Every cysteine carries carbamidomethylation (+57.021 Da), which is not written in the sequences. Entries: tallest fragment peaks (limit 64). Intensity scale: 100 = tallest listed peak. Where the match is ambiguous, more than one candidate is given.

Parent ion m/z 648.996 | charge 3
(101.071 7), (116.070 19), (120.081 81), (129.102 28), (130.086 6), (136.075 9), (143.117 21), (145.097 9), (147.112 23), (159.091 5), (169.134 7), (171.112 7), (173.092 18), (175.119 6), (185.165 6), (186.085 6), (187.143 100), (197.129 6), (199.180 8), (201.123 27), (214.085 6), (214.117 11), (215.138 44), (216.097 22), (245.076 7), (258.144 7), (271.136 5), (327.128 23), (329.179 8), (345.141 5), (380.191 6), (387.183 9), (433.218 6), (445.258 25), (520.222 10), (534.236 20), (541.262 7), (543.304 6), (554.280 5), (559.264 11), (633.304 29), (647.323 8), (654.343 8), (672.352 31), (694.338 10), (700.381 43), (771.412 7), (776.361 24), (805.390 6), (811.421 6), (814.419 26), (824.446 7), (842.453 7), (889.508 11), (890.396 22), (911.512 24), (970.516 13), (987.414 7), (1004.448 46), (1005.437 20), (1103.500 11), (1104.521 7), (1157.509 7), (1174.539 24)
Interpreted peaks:
y1: 147.112
y4: 520.222
y5: 633.304
y6: 776.361
y7: 890.396
y8: 1004.448
y9: 1103.500
y10: 1174.539
b2: 215.138
b5: 559.264
b6: 672.352
b7: 771.412
b8: 842.453
y1-H2O: 129.102
y1-NH3: 130.086
y2-H2O: 258.144
y3-H2O: 387.183
y8-NH3: 987.414
y10-NH3: 1157.509
b2-H2O: 197.129
b5-H2O: 541.262
b6-H2O: 654.343
b8-H2O: 824.446
a2: 187.143
internal VA-CO: 143.117
internal VA: 171.112
internal VN: 214.117
internal SQ: 216.097
internal DE: 245.076
internal SQL: 329.179
imm. Q: 101.071
Rank 1: TLESQLVAVNNE[Methyl]LDEEK
Confidence in the match: 0.75
Not ruled out: TLESQLVAVNNELDE[Methyl]EK (0.10)
These differ only in where the modification sits.
Source protein: Myosin-2 heavy chain (mhcA, P08799); Location: 1091-1107; Precursor neutral mass: 1943.966 Da

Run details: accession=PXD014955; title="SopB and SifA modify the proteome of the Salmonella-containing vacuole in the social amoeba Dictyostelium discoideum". Organisms in this study: Dictyostelium discoideum and Salmonella enterica subsp. enterica serovar Typhimurium str. 14028S. Recorded for this sample: fraction: gel slice 2. Digest: trypsin. Fragment spectra were generated by HCD and measured on Q Exactive.